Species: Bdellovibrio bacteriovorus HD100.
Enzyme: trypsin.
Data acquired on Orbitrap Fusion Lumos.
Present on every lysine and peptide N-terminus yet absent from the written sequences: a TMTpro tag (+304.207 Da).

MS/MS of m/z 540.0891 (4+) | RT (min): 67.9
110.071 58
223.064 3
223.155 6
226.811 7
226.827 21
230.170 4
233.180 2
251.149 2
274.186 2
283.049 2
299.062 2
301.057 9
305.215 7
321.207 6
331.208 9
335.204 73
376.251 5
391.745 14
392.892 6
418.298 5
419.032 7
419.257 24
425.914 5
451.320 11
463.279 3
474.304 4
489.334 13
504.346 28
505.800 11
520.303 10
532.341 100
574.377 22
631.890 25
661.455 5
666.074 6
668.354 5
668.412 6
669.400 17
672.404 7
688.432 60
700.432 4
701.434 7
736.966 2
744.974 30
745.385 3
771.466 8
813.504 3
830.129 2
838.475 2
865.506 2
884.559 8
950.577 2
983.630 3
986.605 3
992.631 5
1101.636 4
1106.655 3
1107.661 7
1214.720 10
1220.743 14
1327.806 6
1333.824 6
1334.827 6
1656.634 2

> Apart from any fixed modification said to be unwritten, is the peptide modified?
No modification to report.

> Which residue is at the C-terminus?
Arginine, R.

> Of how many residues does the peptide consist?
The peptide has 14 residues.

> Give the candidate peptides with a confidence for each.
GGIHIIDLQKTVVR - confident

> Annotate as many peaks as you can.
110.071 is H immonium | 223.155 is int IH-CO | 251.149 is int IH | 274.186 is y2 | 305.215 is intact tag | 335.204 is b4 2+ | 391.745 is b5 2+ | 419.257 is b2 | 474.304 is y4 | 504.346 is a3 | 505.800 is b7 2+ | 532.341 is b3 | 574.377 is y7 2+ | 631.890 is y8 2+ | 669.400 is b4 | 688.432 is y9 2+ | 744.974 is y10 2+ | 813.504 is y11 2+

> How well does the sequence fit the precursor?
The deviation from the calculated m/z of 540.0895 is -0.8 ppm.

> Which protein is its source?
Small ribosomal subunit protein uS2 (rpsB, Q6MGY6), residues 36 to 49.

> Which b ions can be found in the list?
b2, b3, b4, b5 and b7.

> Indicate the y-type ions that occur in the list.
y2, y4, y7, y8, y9, y10 and y11.